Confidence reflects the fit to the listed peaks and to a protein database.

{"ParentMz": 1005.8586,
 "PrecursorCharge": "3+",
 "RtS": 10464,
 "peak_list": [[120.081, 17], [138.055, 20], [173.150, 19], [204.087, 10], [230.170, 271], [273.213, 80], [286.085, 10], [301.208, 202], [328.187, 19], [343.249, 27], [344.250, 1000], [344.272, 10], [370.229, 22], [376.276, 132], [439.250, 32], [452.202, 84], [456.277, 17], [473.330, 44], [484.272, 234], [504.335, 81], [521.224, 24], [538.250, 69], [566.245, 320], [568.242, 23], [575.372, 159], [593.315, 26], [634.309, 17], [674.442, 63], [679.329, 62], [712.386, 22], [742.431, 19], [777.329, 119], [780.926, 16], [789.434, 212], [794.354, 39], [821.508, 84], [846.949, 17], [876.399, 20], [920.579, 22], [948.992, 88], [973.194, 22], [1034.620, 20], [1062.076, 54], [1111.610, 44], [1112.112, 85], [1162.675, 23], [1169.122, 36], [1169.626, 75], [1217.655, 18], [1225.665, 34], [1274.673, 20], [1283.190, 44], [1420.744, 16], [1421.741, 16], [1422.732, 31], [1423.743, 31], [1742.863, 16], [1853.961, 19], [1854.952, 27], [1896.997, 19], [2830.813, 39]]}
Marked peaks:
| m/z | ion |
|---|---|
| 376.276 | y1 +K[+229.1629] |
| 504.335 | y2 +Q |
| 575.372 | y3 +A |
| 674.442 | y4 +V |
| 821.508 | y5 +F |
| 920.579 | y6 +V |
| 1034.620 | y7 +N |
| 1162.675 | y8 +Q |
| 789.434 | y12 2+ |
| 846.949 | y13 2+ +D |
| 948.992 | y15 2+ +GF |
| 1062.076 | y17 2+ +IL |
| 1111.610 | y18 2+ +V |
| 1169.122 | y19 2+ +D |
| 1225.665 | y20 2+ +L |
| 301.208 | b1 +[+229.1629]-A |
| 452.202 | b2 +C[+47.9847] |
| 566.245 | b3 +N |
| 679.329 | b4 +L |
| 794.354 | b5 +D |
| 780.926 | y12-NH3 2+ |
| 777.329 | b5-NH3 |
| 876.399 | b6-NH3 |
| 273.213 | a1 |
| 538.250 | a3 |
| 328.187 | int LDV |
| 120.081 | imm. F |
| 230.170 | cleaved tag |
| 1112.112 | y18 2+ 13C |
| 1169.626 | y19 2+ 13C |
Interpretation: [+229.1629]-AC[+47.9847]NLDVILGFDGSRDQNVFVAQK[+229.1629] (confidence 0.90)
Modifications: a TMT 6/10/11-plex tag on the N-terminus, trioxidation on C2 and a TMT 6/10/11-plex tag on K23; Calculated monoisotopic mass: 3014.5537 Da; Mass error: +0.1 ppm; Matched intensity: 57%; Protein match: Collagen alpha-3(VI) chain (COL6A3, P12111); Protein's organism: Homo sapiens; Neutral mass: 3014.554 Da

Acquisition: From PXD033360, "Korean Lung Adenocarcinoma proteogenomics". The analysed material came from Homo sapiens. Sample conditions: material: lung tissue; clinical group: never-smoker lung adenocarcinoma without EGFR or ALK alteration; extract: tryptic peptides, high-pH reversed-phase fraction, global proteome; fraction: 23. Digestion protease: trypsin. Instrument and fragmentation method: Q Exactive, HCD.